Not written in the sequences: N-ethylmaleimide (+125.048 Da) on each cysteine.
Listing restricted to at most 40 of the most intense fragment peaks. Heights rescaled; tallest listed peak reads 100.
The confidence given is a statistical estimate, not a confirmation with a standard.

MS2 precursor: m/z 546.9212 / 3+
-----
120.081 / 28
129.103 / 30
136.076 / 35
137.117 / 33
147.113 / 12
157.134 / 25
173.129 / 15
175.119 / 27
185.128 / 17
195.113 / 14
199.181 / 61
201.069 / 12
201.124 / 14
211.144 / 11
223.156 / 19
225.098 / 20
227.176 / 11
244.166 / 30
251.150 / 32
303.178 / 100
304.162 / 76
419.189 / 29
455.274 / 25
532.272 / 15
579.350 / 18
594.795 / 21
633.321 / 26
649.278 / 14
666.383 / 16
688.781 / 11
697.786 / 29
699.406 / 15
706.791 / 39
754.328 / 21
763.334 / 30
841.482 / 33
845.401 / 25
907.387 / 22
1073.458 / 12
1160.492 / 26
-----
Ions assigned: {"175.119": "y1 +R", "304.162": "y2 +E", "419.189": "y3 +D", "532.272": "y4 +I", "633.321": "y5 +T", "845.401": "y7 +PD", "1073.458": "y8 +C", "1160.492": "y9 +S", "649.278": "y10(2+) +H", "706.791": "y11(2+) +N[Deamidated]", "763.334": "y12(2+) +I", "227.176": "b2 +II", "697.786": "y11-H2O(2+)", "754.328": "y12-H2O(2+)", "199.181": "a2", "225.098": "internal-HS"}
First choice: IIN[Deamidated]HSCPDTIDER
ID confidence: 99%
Modified residues: deamidation on N3; Precursor mass error: +3.8 ppm; Explained intensity: 44%; Bonds covered: 11 of 12; Neutral mass: 1637.742 Da; Order not fixed by the main ion series: P7-D8

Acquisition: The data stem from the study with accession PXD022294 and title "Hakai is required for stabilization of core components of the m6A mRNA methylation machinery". Source species: Drosophila melanogaster. Conditions of this sample: strain: S2R+; material: cells; silac mix: Hakai knockdown (heavy) vs lacZ control knockdown (light), forward. The proteins were cleaved with trypsin. Peptides were fragmented with HCD and the spectra were recorded on Q Exactive Plus.